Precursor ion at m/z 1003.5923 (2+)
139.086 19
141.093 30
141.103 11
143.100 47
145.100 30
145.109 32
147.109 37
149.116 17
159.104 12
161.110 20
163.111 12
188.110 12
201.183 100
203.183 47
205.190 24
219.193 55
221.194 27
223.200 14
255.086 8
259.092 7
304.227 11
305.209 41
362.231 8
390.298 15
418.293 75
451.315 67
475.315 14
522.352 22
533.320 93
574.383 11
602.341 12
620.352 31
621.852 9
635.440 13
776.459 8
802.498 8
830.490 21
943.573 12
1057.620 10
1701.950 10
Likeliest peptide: (+304.21)-LDSPLLNNAELAK(+304.21), 99%
Modified residues: an iTRAQ 8-plex tag on the N-terminus and an iTRAQ 8-plex tag on K13
Chemical formula: C75[13C]14H152N22[15N]2O27
Precursor mass error: +1.6 ppm
Intensity explained: 40%
Bond coverage: 9 of 12
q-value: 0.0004
Protein match: glutamate synthase (ferredoxin) (glsF, B0JJU1)
Location: 567-579
Taxon: Microcystis aeruginosa
Order not fixed by the main ion series: P4-L5, N8-E10
Annotated peaks: 305.209 = cleaved tag; 390.298 = a(1); 418.293 = b(1); 451.315 = y(1); 522.352 = y(2); 533.320 = b(2); 602.341 = b(3)-18; 620.352 = b(3); 635.440 = y(3); 802.498 = a(5); 830.490 = b(5); 943.573 = b(6); 1057.620 = b(7)

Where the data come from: Biological source: Microcystis aeruginosa. Conditions of this sample: strain: FACHB-905; material: cells; medium: BG-11 with varied phosphorus; time: 7 days; mixed conditions: phosphorus 5.4 mg/L (2 replicates), 0.054 mg/L (3 replicates), 0 mg/L (3 replicates); fraction: SCX fraction 5. The protein sample was treated with trypsin for digestion. Mass spectrometer Q Exactive HF, fragmentation HCD.